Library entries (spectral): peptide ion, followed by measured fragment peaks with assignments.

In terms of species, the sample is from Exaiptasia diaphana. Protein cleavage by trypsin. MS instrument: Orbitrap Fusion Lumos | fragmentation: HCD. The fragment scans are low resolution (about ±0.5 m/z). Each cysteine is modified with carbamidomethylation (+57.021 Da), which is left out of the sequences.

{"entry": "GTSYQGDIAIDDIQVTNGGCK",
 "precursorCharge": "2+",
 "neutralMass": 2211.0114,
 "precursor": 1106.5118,
 "msms": [[636.3,100.00,"y6"],[1206.6,66.06,"y11"],[1390.7,54.79,"y13"],[735.4,47.36,"y7"],[421.3,38.48,"y4"],[136.1,38.23,"immonium Y"],[863.5,37.89,"y8"],[535.3,37.79,"y5"],[1207.6,34.79,"y11+i"],[1319.6,34.77,"y12"],[1091.5,34.42,"y10"],[976.5,32.71,"y9"],[1391.7,32.57,"y13+i"],[228.1,27.64,"b3-H2O"],[637.3,27.49,"y6+i"],[1320.7,23.11,"y12+i"],[846.4,22.23,"y8-NH3"],[1035.7,21.95],[301.2,19.62],[292.2,18.82],[736.4,17.40,"y7+i"],[223.2,17.07],[893.6,16.36,"y17-H2O^2 or b9"],[864.5,15.98,"y8+i"],[619.4,15.89,"y6-NH3"],[1208.6,14.90],[391.2,14.84,"b4-H2O"],[364.2,14.73,"y3"],[691.3,14.32,"b7-H2O"],[519.3,14.12,"b5-H2O"],[977.5,13.99,"y9+i"],[251.1,13.94],[875.4,13.43,"b9-H2O"],[1092.6,13.38,"y10+i"],[464.2,13.29],[129.2,12.82,"y1-H2O"],[363.2,12.33],[307.2,12.09,"y2"],[1503.8,11.84,"y14"],[357.2,11.66],[344.2,11.58],[822.3,11.47,"b8"],[468.3,11.40],[804.3,11.22,"b8-H2O"],[1189.6,11.20,"y11-NH3"],[1392.7,11.08],[345.2,10.90],[361.2,10.86],[210.1,10.55],[847.4,10.55,"y8-NH3+i"],[381.2,10.49,"a4"],[397.2,10.22],[536.3,9.91,"y5+i"],[518.3,9.70,"y5-NH3"],[656.4,9.58],[369.2,9.49],[537.3,9.47,"b5"],[709.3,9.30,"b7"],[409.3,9.17,"b4"],[311.2,9.14],[415.3,8.78],[585.3,8.78],[126.1,8.76],[1321.6,8.70]]}
Assignment confidence: 0.99

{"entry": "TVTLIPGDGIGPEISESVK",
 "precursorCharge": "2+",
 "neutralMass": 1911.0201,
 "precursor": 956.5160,
 "msms": [[1384.8,100.00,"y14"],[397.3,92.68,"b4-H2O"],[284.2,70.26,"b3-H2O"],[1385.8,65.77,"y14+i"],[302.2,61.23,"b3"],[945.5,46.31,"y9"],[415.3,39.14,"b4"],[201.2,35.62,"b2"],[215.2,35.08],[1115.7,33.91,"y11"],[398.3,28.49,"b4-H2O+i"],[550.4,27.51],[693.1,27.05,"y14^2"],[136.0,26.71],[1098.6,25.20,"y11-NH3"],[888.6,24.43,"y8"],[946.5,23.27,"y9+i"],[1386.8,23.01],[1099.5,22.49],[412.2,20.95],[1116.7,20.26,"y11+i"],[187.1,19.85],[327.2,19.42],[387.3,19.41,"a4"],[129.2,18.58,"y1-H2O"],[369.3,18.33],[173.2,18.04,"a2"],[836.4,17.30,"b9-H2O"],[1027.5,16.70],[411.3,15.11],[500.4,14.79,"a5"],[864.5,14.70],[244.2,14.43],[510.4,14.43,"b5-H2O"],[723.4,14.20],[371.3,13.87],[440.2,13.87],[549.4,13.66,"y5"],[416.3,13.16,"b4+i"],[120.1,13.10],[303.2,13.04],[242.2,13.02],[328.3,12.49],[1299.7,12.49],[429.3,12.34],[1238.7,12.03],[258.1,11.92],[285.2,11.89],[1220.7,11.78],[185.2,11.34],[296.2,11.30],[171.2,11.07],[663.4,10.99],[1075.5,10.94],[197.2,10.86],[662.4,10.79,"y6"],[1367.7,10.75,"y14-NH3"],[175.1,10.65],[1366.8,10.56,"y14-H2O"],[1100.5,10.44],[230.2,10.12],[362.2,9.99],[270.1,9.92],[889.5,9.88,"y8+i"]]}
Assignment confidence: 0.99